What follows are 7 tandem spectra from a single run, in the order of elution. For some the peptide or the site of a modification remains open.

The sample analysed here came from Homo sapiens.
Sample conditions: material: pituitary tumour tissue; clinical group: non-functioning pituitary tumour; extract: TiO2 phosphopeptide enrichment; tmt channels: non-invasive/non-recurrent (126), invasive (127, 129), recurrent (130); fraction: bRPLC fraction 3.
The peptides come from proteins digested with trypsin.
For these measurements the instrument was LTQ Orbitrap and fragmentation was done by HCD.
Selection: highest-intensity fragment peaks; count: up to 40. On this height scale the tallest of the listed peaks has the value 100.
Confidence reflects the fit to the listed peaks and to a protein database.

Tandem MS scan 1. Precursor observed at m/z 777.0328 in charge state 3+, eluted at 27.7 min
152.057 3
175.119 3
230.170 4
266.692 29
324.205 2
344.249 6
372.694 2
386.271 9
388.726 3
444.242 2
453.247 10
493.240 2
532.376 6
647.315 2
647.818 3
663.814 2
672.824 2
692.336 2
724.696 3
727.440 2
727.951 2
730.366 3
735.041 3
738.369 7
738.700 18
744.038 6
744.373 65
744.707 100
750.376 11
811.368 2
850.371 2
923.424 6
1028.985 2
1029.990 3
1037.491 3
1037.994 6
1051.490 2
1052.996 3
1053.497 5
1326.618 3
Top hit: (tmt)-RPQS(ph)EESWDEEDK(tmt)R
How sure: 85%
Not ruled out: (tmt)-RPQSEES(ph)WDEEDK(tmt)R 15%
Same sequence; the site is what is uncertain.
Bonds covered: 7 of 13
Residues whose order the peaks leave open: P2-E6, S7-D9
Assignments, assuming the first:
152.057 3 n/a
175.119 3 y1+
230.170 4 cleaved tag
266.692 29 y2++
324.205 2 y3++
344.249 6 n/a
372.694 2 n/a
386.271 9 b1+
388.726 3 y4++
444.242 2 y5-H2O++
453.247 10 y5++
493.240 2 n/a
532.376 6 y2+
647.315 2 y8++
647.818 3 y8++ isotope
663.814 2 b9-H3PO4++
672.824 2 n/a
692.336 2 n/a
724.696 3 n/a
727.440 2 n/a
727.951 2 n/a
730.366 3 n/a
735.041 3 n/a
738.369 7 n/a
738.700 18 n/a
744.038 6 n/a
744.373 65 precursor-H3PO4+++
744.707 100 precursor-H3PO4+++ isotope
750.376 11 n/a
811.368 2 n/a
850.371 2 b12-H3PO4++
923.424 6 y13-H3PO4++
1028.985 2 n/a
1029.990 3 n/a
1037.491 3 n/a
1037.994 6 n/a
1051.490 2 n/a
1052.996 3 n/a
1053.497 5 n/a
1326.618 3 b9-H3PO4+

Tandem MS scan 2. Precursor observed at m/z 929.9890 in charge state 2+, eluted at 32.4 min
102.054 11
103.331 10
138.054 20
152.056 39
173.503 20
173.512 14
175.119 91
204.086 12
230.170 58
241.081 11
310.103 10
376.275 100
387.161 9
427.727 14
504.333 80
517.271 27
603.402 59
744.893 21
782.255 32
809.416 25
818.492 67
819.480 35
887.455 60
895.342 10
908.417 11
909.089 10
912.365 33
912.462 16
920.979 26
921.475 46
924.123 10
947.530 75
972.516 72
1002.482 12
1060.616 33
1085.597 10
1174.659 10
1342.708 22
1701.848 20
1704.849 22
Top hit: LQEK(tmt)EDLQELNDR
How sure: 99%
Bonds covered: 7 of 12
Residues whose order the peaks leave open: L1-Q2, K4-E5, Q8-E9, L10-D12
Assignments:
102.054 11 imm(E)
103.331 10 n/a
138.054 20 n/a
152.056 39 n/a
173.503 20 n/a
173.512 14 n/a
175.119 91 y1+
204.086 12 n/a
230.170 58 cleaved tag
241.081 11 n/a
310.103 10 n/a
376.275 100 n/a
387.161 9 y3-NH3+
427.727 14 n/a
504.333 80 n/a
517.271 27 y4+
603.402 59 n/a
744.893 21 y10++
782.255 32 n/a
809.416 25 y11++
818.492 67 n/a
819.480 35 n/a
887.455 60 y7+
895.342 10 n/a
908.417 11 n/a
909.089 10 n/a
912.365 33 n/a
912.462 16 n/a
920.979 26 precursor-H2O++
921.475 46 precursor-NH3++
924.123 10 n/a
947.530 75 n/a
972.516 72 b6+
1002.482 12 y8+
1060.616 33 n/a
1085.597 10 b7+
1174.659 10 n/a
1342.708 22 b9+
1701.848 20 n/a
1704.849 22 n/a

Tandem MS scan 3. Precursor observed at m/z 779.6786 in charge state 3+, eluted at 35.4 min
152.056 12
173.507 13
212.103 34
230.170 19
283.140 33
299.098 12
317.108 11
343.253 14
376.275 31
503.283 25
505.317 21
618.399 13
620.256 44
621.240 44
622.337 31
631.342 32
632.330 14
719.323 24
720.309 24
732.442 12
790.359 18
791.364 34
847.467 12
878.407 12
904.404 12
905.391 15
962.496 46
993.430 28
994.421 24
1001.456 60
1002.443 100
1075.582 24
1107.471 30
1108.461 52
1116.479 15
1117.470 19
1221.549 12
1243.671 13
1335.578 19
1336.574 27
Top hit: (tmt)-LC(cam)QC(cam)SDN(deam)IDPNAVGNC(cam)NR
How sure: 85%
Not ruled out: (tmt)-LC(cam)QC(cam)SDNIDPN(deam)AVGNC(cam)NR 10%
Same sequence; the site is what is uncertain.
Bonds covered: 12 of 17
Residues whose order the peaks leave open: C4-S5, G14-R18
Assignments, assuming the first:
152.056 12 n/a
173.507 13 n/a
212.103 34 n/a
230.170 19 cleaved tag
283.140 33 PNA internal
299.098 12 n/a
317.108 11 n/a
343.253 14 b1+
376.275 31 n/a
503.283 25 b2+
505.317 21 n/a
618.399 13 n/a
620.256 44 y5+
621.240 44 n/a
622.337 31 n/a
631.342 32 b3+
632.330 14 n/a
719.323 24 y6+
720.309 24 n/a
732.442 12 n/a
790.359 18 y7+
791.364 34 n/a
847.467 12 n/a
878.407 12 b5+
904.404 12 y8+
905.391 15 n/a
962.496 46 n/a
993.430 28 b6+
994.421 24 n/a
1001.456 60 y9+
1002.443 100 n/a
1075.582 24 n/a
1107.471 30 n/a
1108.461 52 b7+
1116.479 15 y10+
1117.470 19 n/a
1221.549 12 b8+
1243.671 13 n/a
1335.578 19 n/a
1336.574 27 b9+

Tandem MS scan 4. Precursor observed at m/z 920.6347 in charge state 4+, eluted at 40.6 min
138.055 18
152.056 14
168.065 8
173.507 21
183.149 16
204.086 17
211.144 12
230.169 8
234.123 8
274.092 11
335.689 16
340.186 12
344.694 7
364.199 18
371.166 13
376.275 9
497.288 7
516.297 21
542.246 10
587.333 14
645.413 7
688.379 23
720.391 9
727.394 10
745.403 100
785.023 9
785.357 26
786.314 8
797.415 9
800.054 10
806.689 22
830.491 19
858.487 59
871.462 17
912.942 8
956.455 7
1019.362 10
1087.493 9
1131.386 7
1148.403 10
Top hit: (tmt)-GASAATGIPLESDEDSNDNDNDIENENC(cam)MHTN at M+1
How sure: 60%
Not ruled out: (tmt)-GASAATGIPLESDEDSNDNDN(deam)DIENENC(cam)MHTN 10%; (tmt)-GASAATGIPLESDEDSNDN(deam)DNDIENENC(cam)MHTN 10%; (tmt)-GASAATGIPLESDEDSN(deam)DNDNDIENENC(cam)MHTN 10%
The extra dalton could be deamidation or an isotope peak.
Assignments, assuming the first:
138.055 18 n/a
152.056 14 n/a
168.065 8 n/a
173.507 21 n/a
183.149 16 IP-CO internal
204.086 17 n/a
211.144 12 IP internal
230.169 8 cleaved tag
234.123 8 n/a
274.092 11 n/a
335.689 16 n/a
340.186 12 PLE internal
344.694 7 n/a
364.199 18 n/a
371.166 13 y3+
376.275 9 n/a
497.288 7 n/a
516.297 21 b4+
542.246 10 PLESD internal
587.333 14 b5+
645.413 7 n/a
688.379 23 b6+
720.391 9 n/a
727.394 10 b7-H2O+
745.403 100 b7+
785.023 9 n/a
785.357 26 n/a
786.314 8 n/a
797.415 9 n/a
800.054 10 n/a
806.689 22 n/a
830.491 19 a8+
858.487 59 b8+
871.462 17 n/a
912.942 8 n/a
956.455 7 n/a
1019.362 10 y8+
1087.493 9 n/a
1131.386 7 y9-NH3+
1148.403 10 y9+

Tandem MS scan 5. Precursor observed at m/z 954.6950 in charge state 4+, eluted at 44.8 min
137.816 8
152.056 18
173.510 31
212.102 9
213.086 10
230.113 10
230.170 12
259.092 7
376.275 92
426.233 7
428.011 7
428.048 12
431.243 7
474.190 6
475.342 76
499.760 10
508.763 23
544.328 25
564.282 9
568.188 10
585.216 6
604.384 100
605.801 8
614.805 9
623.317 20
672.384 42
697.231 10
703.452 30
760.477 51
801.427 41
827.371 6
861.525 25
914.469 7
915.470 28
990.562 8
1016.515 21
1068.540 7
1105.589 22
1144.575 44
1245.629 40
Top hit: (tmt)-SNIQENTQTPTVQEES(ph)EEEEVDETGVEVK(tmt)
How sure: 65%
Not ruled out: (tmt)-SNIQENTQTPT(ph)VQEESEEEEVDETGVEVK(tmt) 35%
Same sequence; the site is what is uncertain.
Assignments, assuming the first:
137.816 8 n/a
152.056 18 n/a
173.510 31 n/a
212.102 9 TQ-H2O internal
213.086 10 n/a
230.113 10 TQ internal
230.170 12 cleaved tag
259.092 7 EE internal
376.275 92 y1+
426.233 7 PTVQ internal
428.011 7 n/a
428.048 12 n/a
431.243 7 b2+
474.190 6 n/a
475.342 76 y2+
499.760 10 n/a
508.763 23 n/a
544.328 25 b3+
564.282 9 n/a
568.188 10 n/a
585.216 6 n/a
604.384 100 y3+
605.801 8 n/a
614.805 9 n/a
623.317 20 n/a
672.384 42 b4+
697.231 10 n/a
703.452 30 y4+
760.477 51 y5+
801.427 41 b5+
827.371 6 n/a
861.525 25 y6+
914.469 7 n/a
915.470 28 b6+
990.562 8 y7+
1016.515 21 b7+
1068.540 7 n/a
1105.589 22 y8+
1144.575 44 b8+
1245.629 40 b9+

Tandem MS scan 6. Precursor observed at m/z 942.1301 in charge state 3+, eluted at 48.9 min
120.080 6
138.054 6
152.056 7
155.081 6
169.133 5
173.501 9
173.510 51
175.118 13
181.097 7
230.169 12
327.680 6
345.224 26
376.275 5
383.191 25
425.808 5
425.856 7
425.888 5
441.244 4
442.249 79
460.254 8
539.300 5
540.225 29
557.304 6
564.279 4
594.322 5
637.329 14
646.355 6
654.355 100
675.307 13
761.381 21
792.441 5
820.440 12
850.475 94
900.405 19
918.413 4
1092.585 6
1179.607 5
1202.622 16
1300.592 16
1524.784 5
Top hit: (tmt)-ET(ph)PPPSPGLDPTFSNQPVPPDAVR
How sure: 99%
Bonds covered: 11 of 23
Residues whose order the peaks leave open: E1-T2, P3-S6, P7-D10, P11-F13, N15-Q16, P17-V18, A22-V23
Assignments:
120.080 6 imm(F)
138.054 6 n/a
152.056 7 n/a
155.081 6 PG internal
169.133 5 n/a
173.501 9 n/a
173.510 51 n/a
175.118 13 y1+
181.097 7 n/a
230.169 12 cleaved tag
327.680 6 y6++
345.224 26 y3+
376.275 5 n/a
383.191 25 PGLD internal
425.808 5 n/a
425.856 7 n/a
425.888 5 n/a
441.244 4 n/a
442.249 79 b2-H3PO4+
460.254 8 y4+
539.300 5 b3-H3PO4+
540.225 29 b2+
557.304 6 y5+
564.279 4 n/a
594.322 5 n/a
637.329 14 y6-NH3+
646.355 6 n/a
654.355 100 y6+
675.307 13 PTFSNQ internal
761.381 21 n/a
792.441 5 n/a
820.440 12 b6-H3PO4+
850.475 94 y8+
900.405 19 b6-H2O+
918.413 4 b6+
1092.585 6 y10+
1179.607 5 y11+
1202.622 16 b10-H3PO4+
1300.592 16 b10+
1524.784 5 y14+

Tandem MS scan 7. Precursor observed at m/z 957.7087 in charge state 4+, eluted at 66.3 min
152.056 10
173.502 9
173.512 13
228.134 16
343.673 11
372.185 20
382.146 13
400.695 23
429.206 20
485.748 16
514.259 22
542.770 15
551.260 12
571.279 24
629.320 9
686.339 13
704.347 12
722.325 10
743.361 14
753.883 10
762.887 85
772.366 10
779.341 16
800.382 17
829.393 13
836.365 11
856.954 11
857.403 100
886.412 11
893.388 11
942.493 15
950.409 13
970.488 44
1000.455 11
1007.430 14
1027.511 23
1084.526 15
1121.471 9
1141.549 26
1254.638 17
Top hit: no reliable match